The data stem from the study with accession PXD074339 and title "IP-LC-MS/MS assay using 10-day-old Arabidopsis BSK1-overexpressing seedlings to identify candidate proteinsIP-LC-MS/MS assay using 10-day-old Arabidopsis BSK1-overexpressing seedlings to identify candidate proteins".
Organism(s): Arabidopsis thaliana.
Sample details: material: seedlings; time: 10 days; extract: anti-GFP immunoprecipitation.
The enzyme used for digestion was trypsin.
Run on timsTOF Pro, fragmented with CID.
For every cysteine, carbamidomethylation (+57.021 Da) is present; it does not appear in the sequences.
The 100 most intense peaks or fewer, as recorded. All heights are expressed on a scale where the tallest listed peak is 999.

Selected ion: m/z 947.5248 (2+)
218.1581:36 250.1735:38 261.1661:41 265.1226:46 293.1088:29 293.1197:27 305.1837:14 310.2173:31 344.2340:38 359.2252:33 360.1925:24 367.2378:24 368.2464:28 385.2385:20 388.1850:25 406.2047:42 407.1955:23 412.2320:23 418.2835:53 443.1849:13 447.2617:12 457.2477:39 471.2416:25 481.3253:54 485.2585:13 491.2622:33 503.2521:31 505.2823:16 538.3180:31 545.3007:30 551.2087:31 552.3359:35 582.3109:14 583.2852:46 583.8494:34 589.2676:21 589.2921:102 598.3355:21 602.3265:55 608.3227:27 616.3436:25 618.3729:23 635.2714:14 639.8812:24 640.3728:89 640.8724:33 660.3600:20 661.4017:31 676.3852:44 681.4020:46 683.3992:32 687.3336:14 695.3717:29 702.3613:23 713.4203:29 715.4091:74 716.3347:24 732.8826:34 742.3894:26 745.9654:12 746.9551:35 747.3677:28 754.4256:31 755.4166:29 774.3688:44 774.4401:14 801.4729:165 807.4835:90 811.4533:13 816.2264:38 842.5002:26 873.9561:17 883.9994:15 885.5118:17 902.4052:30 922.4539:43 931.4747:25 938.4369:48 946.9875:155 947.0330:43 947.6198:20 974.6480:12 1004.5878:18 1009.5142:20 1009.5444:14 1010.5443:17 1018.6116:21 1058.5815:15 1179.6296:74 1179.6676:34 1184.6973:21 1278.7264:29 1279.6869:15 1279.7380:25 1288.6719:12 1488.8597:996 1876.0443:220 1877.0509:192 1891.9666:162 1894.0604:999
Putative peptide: EYIPIVGISDFNKLSAK
Certainty: high, 99%
Mods: none
Calculated monoisotopic mass: 1893.0248 Da
Error: +5.4 ppm
Intensity explained: 49%
Cleavages seen: 8 of 16
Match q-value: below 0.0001
Residues the ladder does not order: E1-Y2, G7-I8, S9-D10, F11-L14, S15-K17
Peaks accounted for: 265.12 a2; 293.11 b2; 305.18 y3; 310.22 int PIV; 367.24 int PIVG; 388.19 b3-18; 406.20 b3; 503.25 b4; 505.28 y9^2+; 598.34 b5-18; 616.34 b5; 715.41 b6; 754.43 b7-18; 801.47 y15^2+; 807.48 y7; 885.51 b8; 1009.54 y9; 1010.54 y9 M+1; 1179.63 y11; 1278.73 y12; 1279.74 y12 M+1; 1488.86 y14; 1894.06 p